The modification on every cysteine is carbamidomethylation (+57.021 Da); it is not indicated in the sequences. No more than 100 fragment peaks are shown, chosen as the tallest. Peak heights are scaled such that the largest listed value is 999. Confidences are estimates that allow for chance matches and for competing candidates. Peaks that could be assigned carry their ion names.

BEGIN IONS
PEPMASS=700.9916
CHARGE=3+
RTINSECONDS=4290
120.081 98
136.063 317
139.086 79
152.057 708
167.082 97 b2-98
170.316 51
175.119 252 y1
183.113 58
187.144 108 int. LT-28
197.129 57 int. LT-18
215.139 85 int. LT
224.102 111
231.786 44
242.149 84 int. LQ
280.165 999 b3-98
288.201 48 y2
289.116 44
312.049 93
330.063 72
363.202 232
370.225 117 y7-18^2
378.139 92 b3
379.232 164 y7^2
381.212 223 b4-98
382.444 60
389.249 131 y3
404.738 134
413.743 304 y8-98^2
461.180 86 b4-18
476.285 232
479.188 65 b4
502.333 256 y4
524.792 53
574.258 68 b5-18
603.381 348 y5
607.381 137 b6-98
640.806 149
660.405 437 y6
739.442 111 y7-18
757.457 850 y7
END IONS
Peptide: S(+79.97)PLTILQDDNS(+79.97)PGTLTLR (secure)
Chemical formula: C83H143N23O36P2
Monoisotopic mass: 2099.9541 Da
Bonds covered: 9 of 17
Protein match: Cell division cycle-associated protein 3 (CDCA3, Q99618)
Protein positions: 199-216
Protein's organism: Homo sapiens

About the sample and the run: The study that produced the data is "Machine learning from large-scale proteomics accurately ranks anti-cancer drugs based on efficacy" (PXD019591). The sample derives from Homo sapiens. Proteolytic enzyme: trypsin. The instrument used was Q Exactive Plus.